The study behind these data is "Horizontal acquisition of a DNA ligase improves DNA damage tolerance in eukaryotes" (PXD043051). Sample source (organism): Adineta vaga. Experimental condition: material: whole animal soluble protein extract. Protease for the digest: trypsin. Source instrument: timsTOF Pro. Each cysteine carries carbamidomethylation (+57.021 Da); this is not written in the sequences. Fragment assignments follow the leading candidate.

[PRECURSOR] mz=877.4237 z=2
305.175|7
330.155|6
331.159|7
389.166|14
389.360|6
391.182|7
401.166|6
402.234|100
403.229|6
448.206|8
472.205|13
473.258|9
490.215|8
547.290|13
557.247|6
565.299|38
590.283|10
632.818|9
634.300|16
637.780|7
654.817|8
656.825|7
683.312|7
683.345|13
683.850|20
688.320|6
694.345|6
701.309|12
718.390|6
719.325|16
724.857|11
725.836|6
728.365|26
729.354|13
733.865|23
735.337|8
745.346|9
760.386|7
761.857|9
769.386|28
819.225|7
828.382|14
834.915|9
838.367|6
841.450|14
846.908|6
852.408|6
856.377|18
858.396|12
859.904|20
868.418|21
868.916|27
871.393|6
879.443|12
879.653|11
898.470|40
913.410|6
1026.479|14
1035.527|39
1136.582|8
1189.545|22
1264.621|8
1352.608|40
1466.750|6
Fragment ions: 331.159 [int TTQ], 389.166 [b4], 402.234 [y4], 448.206 [b9-H2O²⁺], 472.205 [b5-H2O], 490.215 [b5], 547.290 [y5-H2O], 565.299 [y5], 632.818 [y11²⁺], 683.345 [y12²⁺], 683.850 [y12²⁺+i], 701.309 [b7-H2O], 719.325 [b7], 724.857 [y13-H2O²⁺], 728.365 [y6], 733.865 [y13²⁺], 760.386 [y14-H2O²⁺], 769.386 [y14²⁺], 828.382 [a8], 838.367 [b8-H2O], 841.450 [y7], 856.377 [b8], 868.418 [prec-H2O²⁺], 868.916 [prec-NH3²⁺], 898.470 [y8], 913.410 [b9], 1026.479 [b10], 1035.527 [y9], 1136.582 [y10], 1189.545 [b11], 1264.621 [y11], 1352.608 [b12], 1466.750 [y13]
Match: SEATTQTHGIYYPSAK (0.99)
Modifications: none; Molecular formula: C77H116N20O27; Calculated monoisotopic mass: 1752.8319 Da; Mass error: +0.6 ppm; Explained intensity: 71%; Bonds covered: 11 of 15; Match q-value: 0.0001